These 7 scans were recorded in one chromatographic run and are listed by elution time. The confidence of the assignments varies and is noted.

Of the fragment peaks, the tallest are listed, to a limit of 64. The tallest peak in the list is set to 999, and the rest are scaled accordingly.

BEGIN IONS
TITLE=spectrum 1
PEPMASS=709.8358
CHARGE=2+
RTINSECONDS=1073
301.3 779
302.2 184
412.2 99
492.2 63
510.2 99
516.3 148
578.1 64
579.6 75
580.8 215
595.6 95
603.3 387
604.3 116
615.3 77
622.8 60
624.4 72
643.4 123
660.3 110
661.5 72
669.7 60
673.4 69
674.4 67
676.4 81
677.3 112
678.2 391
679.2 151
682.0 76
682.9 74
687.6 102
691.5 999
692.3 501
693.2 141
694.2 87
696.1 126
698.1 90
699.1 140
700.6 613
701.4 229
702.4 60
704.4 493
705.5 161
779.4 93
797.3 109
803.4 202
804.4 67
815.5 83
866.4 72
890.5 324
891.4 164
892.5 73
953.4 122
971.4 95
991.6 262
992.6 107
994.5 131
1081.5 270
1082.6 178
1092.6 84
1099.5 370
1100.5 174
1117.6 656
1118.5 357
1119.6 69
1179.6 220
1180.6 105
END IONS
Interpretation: GSPGPKGDM(ox)GSQGPK isolated at M+3
Estimated confidence: moderate
Other possibilities: none close
Annotated peaks: y3 at 301.3, y4-NH3 at 412.2, y5 at 516.3, y11 at 1117.6, y11 M+1 at 1118.5

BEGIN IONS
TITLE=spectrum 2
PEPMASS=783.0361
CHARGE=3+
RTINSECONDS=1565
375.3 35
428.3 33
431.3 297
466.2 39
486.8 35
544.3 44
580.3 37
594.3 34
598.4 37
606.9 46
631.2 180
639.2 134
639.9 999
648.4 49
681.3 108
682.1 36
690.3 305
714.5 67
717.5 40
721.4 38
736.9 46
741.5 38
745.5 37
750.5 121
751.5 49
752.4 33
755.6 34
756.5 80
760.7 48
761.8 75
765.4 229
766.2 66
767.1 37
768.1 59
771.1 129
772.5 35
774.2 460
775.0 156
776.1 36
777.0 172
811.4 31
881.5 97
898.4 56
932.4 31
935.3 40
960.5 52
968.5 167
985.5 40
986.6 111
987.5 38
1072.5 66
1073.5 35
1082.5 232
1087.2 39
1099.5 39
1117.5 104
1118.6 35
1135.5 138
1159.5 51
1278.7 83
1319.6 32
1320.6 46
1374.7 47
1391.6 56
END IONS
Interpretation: RRDGALSSESGASSSSYSGESLR isolated at M+1
Estimated confidence: very high
Other possibilities: none close
Mods: none
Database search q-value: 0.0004
Annotated peaks: y3 at 375.3, b3 at 428.3, b9^2 at 486.8, y5-NH3 at 544.3, y11^2 at 580.3, b12^2 at 594.3, y6-NH3 at 631.2, y6 at 648.4, b14^2 at 681.3, b7 at 756.5, precursor-H2O^3 at 777.0, y7 at 811.4, y8-NH3 at 881.5, y8 at 898.4, y9-NH3 at 968.5, y9 at 985.5, b20^2 at 986.6, y10 at 1072.5, y10 M+1 at 1073.5, y11 at 1159.5, y14 at 1374.7

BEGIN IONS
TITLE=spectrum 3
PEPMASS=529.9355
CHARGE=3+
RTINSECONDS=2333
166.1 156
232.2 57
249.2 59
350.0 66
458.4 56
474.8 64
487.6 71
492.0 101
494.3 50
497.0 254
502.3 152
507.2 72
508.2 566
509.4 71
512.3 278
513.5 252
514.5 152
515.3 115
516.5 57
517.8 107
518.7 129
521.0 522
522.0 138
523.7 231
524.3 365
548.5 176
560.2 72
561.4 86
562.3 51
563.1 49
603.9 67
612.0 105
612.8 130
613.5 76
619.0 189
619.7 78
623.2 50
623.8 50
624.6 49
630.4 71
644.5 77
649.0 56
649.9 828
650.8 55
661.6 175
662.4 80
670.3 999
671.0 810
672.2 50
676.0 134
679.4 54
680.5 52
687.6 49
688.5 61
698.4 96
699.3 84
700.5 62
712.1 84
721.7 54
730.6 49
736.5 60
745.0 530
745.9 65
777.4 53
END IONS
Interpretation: VM(ox)DELNGLHTELAK isolated at M+2
Estimated confidence: very high
Other possibilities: none close
Mods: oxidation on M2
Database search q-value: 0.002
Annotated peaks: y3^2 at 166.1, y9^2 at 492.0, y10^2 at 548.5, y5 at 561.4, y11^2 at 612.8, y12^2 at 670.3, b12-H2O^2 at 676.0, y6 at 698.4

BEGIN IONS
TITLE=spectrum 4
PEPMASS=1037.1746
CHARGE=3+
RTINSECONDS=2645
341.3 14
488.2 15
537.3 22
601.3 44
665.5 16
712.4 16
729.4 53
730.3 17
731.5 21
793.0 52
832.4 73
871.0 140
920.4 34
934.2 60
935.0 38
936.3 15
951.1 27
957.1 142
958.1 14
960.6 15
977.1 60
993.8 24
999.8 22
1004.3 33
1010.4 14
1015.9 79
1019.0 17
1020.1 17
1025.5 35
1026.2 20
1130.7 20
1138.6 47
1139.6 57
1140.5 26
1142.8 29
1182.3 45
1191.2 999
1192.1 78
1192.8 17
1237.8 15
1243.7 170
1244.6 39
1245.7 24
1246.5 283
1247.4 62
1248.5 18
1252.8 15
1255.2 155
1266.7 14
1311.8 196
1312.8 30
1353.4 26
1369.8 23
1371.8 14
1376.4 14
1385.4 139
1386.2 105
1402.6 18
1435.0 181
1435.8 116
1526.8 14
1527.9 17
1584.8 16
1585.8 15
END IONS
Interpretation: LQVM(ox)IQPSEDIVRPEN(deam)GPEQPQAGSSASK
Estimated confidence: high
Other possibilities: none close
Mods: oxidation on M4 and deamidation on N16
Annotated peaks: b5 at 601.3, b6 at 729.4, b6 M+1 at 730.3, y16^2 at 793.0, y9 at 832.4, y17^2 at 871.0, y18^2 at 920.4, b16^2 at 934.2, y27^3 at 957.1, y19^2 at 977.1, y28^3 at 999.8, y22^2 at 1142.8, y23^2 at 1191.2, y13 at 1243.7, y13 M+1 at 1244.6, y24-H2O^2 or y24-NH3^2 at 1246.5, y24^2 at 1255.2, y25^2 at 1311.8, b12 at 1369.8, y26^2 at 1385.4, y27^2 at 1435.0, y16 at 1584.8, y16 M+1 at 1585.8

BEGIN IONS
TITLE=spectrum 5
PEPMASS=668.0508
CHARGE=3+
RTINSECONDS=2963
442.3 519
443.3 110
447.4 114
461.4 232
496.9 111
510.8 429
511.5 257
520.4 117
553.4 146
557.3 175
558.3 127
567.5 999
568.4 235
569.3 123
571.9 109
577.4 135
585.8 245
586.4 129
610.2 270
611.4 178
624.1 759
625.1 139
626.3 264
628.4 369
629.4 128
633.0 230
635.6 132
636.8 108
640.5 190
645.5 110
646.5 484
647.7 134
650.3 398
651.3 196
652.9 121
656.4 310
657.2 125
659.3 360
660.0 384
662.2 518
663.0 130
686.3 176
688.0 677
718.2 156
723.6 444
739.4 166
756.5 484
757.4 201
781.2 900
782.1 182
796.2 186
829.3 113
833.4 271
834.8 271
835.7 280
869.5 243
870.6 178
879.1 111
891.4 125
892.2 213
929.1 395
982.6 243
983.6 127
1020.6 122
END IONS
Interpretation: M(ox)ALTLHHVVLLQADPVVK isolated at M+2
Estimated confidence: very high
Other possibilities: none close
Mods: oxidation on M1
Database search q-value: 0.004
Annotated peaks: y4 at 442.3, y4 M+1 at 443.3, y5 at 557.3, y6 at 628.4, y6 M+1 at 629.4, y12^2 at 659.3, y7-NH3 at 739.4, y7 at 756.5, y7 M+1 at 757.4, y8 at 869.5, y9 at 982.6, y9 M+1 at 983.6

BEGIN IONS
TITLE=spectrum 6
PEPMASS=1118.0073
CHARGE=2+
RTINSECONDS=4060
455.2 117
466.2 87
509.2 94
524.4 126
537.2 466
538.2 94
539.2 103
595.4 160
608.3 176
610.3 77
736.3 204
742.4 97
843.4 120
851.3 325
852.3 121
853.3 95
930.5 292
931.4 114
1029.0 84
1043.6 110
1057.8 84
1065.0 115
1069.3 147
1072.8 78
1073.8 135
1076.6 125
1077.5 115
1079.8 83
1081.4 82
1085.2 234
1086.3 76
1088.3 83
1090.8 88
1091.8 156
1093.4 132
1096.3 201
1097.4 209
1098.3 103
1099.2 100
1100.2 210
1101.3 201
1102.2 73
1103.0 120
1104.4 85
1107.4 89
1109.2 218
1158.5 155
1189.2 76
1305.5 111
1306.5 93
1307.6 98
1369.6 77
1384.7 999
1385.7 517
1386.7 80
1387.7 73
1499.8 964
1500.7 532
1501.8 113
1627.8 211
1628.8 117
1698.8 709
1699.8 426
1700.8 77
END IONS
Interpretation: NISC(triox)AAQDPEDLSTFAYITK
Estimated confidence: high
Other possibilities: none close
Mods: trioxidation on C4
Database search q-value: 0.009
Annotated peaks: b4 at 466.2, a5 at 509.2, y4 at 524.4, b5 at 537.2, b5 M+1 at 538.2, y5 at 595.4, b6 at 608.3, b7 at 736.3, y6 at 742.4, y7 at 843.4, b8 at 851.3, b8 M+1 at 852.3, y8 at 930.5, y9 at 1043.6, precursor-H2O^2 at 1109.2, y10 at 1158.5, b12 at 1305.5, b12 M+1 at 1306.5, y12 at 1384.7, y12 M+1 at 1385.7, y13 at 1499.8, y13 M+1 at 1500.7, y14 at 1627.8, y14 M+1 at 1628.8, y15 at 1698.8, y15 M+1 at 1699.8

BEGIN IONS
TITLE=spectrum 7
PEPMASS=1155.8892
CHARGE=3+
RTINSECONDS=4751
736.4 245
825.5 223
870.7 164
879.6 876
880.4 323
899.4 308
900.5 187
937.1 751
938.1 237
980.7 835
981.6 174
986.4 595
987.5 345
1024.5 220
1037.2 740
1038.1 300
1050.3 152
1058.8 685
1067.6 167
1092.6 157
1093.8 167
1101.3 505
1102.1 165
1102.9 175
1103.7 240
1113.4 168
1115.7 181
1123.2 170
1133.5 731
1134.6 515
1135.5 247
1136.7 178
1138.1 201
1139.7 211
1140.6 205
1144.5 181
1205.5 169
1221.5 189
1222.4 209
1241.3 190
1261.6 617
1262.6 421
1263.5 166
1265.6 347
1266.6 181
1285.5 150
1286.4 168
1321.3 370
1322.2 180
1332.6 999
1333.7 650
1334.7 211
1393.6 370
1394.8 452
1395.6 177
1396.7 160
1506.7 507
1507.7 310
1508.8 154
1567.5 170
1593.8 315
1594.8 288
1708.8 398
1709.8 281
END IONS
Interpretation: M(ox)ISQEAFAQQLQLSDPQTVAGAFSYFQQDAK isolated at M+2
Estimated confidence: very high
Other possibilities: none close
Mods: oxidation on M1
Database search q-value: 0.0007
Annotated peaks: y6 at 736.4, y16^2 at 879.6, y7 at 899.4, y7 M+1 at 900.5, y17^2 at 937.1, y18^2 at 980.7, y8 at 986.4, y8 M+1 at 987.5, y19^2 at 1037.2, y20^2 at 1101.3, y9 at 1133.5, y9 M+1 at 1134.6, y22^2 at 1221.5, y11 at 1261.6, y11 M+1 at 1262.6, y24^2 at 1321.3, y12 at 1332.6, y12 M+1 at 1333.7, y25^2 at 1394.8

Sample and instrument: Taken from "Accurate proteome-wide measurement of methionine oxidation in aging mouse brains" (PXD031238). The sample was sourced from Mus musculus. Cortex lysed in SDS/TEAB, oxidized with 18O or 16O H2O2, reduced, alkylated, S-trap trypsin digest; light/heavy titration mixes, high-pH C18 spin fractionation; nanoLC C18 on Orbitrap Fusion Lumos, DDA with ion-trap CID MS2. Experimental condition: strain: C57BL/6; material: brain cortex. Enzyme: trypsin. Tandem mass spectra were obtained on Orbitrap Fusion Lumos by means of CID fragmentation. Expect fragment mass errors of up to 0.5 m/z.